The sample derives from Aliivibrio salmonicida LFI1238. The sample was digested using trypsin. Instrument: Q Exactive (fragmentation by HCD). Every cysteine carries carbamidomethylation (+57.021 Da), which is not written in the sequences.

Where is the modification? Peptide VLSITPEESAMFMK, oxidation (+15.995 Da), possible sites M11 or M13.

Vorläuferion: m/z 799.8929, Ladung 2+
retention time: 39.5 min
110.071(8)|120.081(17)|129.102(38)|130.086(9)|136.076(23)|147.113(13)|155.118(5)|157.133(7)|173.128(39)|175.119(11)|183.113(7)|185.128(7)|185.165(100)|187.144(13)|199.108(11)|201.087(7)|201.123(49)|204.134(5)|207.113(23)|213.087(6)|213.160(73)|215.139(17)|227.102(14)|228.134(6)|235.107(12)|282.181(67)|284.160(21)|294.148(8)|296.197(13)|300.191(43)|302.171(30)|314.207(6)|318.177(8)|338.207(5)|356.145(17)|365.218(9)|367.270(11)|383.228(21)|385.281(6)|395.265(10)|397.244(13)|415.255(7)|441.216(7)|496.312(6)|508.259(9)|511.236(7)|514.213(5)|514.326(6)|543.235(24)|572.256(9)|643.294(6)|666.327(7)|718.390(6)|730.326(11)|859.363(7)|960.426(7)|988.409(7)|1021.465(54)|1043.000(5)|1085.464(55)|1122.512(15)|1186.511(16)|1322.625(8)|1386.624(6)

It is M13, and not M11, that fits y2 at 294.148 and y3 at 441.216. The answer is M13, corresponding to VLSITPEESAMFM[+15.9949]K.

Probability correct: 99%
Annotated peaks:
m/z 147.113: y1
m/z 294.148: y2
m/z 441.216: y3
m/z 572.256: y4
m/z 643.294: y5
m/z 730.326: y6
m/z 859.363: y7
m/z 988.409: y8
m/z 1085.464: y9
m/z 543.235: y9²⁺
m/z 1186.511: y10
m/z 1386.624: y12
m/z 213.160: b2
m/z 300.191: b3
m/z 514.326: b5
m/z 129.102: y1-H2O
m/z 130.086: y1-NH3
m/z 508.259: y4-CH4SO
m/z 666.327: y6-CH4SO
m/z 1021.465: y9-CH4SO
m/z 511.236: y9-CH4SO²⁺
m/z 1122.512: y10-CH4SO
m/z 1322.625: y12-CH4SO
m/z 282.181: b3-H2O
m/z 395.265: b4-H2O
m/z 496.312: b5-H2O
m/z 185.165: a2
m/z 173.128: LS-CO internal
m/z 183.113: LS-H2O internal
m/z 187.144: IT-CO internal
m/z 199.108: TP internal
m/z 201.123: LS internal
m/z 215.139: IT internal
m/z 227.102: PE internal
m/z 284.160: SIT-H2O internal
m/z 296.197: LSI-H2O internal
m/z 302.171: SIT internal
m/z 314.207: LSI internal
m/z 356.145: PEE internal
m/z 415.255: LSIT internal
m/z 514.213: PEESA internal
m/z 120.081: F immonium